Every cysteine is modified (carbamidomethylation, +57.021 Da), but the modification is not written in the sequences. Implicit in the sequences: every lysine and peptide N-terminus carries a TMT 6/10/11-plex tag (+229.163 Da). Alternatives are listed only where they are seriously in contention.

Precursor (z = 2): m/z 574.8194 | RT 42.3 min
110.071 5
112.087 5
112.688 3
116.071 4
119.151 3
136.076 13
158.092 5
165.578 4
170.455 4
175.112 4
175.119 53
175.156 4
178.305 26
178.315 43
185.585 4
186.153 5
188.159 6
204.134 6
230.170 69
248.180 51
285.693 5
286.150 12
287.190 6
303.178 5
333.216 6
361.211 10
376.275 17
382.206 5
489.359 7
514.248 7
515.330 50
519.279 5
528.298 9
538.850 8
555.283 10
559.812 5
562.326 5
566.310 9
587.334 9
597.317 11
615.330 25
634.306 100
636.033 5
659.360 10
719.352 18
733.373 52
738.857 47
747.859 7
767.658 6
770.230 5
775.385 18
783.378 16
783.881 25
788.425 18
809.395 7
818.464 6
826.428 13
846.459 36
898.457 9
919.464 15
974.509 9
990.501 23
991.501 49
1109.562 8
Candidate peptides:
* MSADVLQR, very high, 98%
Formula: C45[13C]4H86N13[15N]O15S | Theoretical neutral mass: 1147.6222 Da | Measured neutral mass: 1147.624 Da
Peak labels: 112.087: imm(R-NH3) | 158.092: y_1-NH3 | 175.119: y_1 | 230.170: tag ion | 286.150: y_2-NH3 | 303.178: y_2 | 333.216: a_1 | 361.211: b_1 | 515.330: y_4 | 519.279: b_3 | 634.306: b_4 | 733.373: b_5 | 788.425: y_7 | 818.464: a_6 | 846.459: b_6 | 974.509: b_7

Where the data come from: Organism: Arabidopsis thaliana. Experimental condition: strain: Col-4; material: seedlings; genotype: wild type; medium: half-strength Murashige and Skoog, 1% sucrose, agar; fraction: 5. The proteins had been digested by trypsin. Data were collected with HCD fragmentation on Orbitrap Fusion Lumos.